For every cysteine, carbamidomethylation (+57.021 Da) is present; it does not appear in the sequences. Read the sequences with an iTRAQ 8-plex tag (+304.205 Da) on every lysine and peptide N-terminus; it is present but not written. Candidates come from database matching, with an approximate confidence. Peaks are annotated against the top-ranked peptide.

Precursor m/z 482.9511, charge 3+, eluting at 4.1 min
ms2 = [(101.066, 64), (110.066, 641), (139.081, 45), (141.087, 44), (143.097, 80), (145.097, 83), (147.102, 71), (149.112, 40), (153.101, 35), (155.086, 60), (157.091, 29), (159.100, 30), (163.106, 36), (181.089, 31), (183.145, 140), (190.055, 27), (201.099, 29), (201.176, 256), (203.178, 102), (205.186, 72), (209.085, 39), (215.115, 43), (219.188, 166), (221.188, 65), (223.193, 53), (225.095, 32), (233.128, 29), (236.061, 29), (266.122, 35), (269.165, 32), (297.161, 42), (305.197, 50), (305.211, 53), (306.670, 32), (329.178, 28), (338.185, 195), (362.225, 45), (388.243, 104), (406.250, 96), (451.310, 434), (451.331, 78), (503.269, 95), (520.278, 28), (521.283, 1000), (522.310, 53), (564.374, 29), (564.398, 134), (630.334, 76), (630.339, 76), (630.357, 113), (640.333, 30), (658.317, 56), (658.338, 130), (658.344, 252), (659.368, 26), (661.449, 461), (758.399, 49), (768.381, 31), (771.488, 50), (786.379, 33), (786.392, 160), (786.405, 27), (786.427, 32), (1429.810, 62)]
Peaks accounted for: 451.310: y1 +K; 564.398: y2 +I; 661.449: y3 +P; 406.250: b1 +T; 521.283: b2 +D; 658.344: b3 +H; 786.405: b4 +Q; 503.269: b2-H2O; 640.333: b3-H2O; 768.381: b4-H2O; 630.357: a3; 758.399: a4; 305.211: intact tag
Match: TDHQPIK (secure, 98%)
Monoisotopic mass: 1445.8452 Da
Precursor mass error: -9.5 ppm
Intensity explained: 42%
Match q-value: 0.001
Observed mass: 1445.831 Da
Residues the ladder does not order: none

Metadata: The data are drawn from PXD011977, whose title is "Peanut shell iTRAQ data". The analysed material came from Arachis hypogaea. Experimental condition: run type: fraction series; material: shell; extract: high-pH reversed-phase peptide fraction; itraq channels: mixed treatment conditions. Protease: trypsin. Tandem mass spectra were obtained on TripleTOF 5600.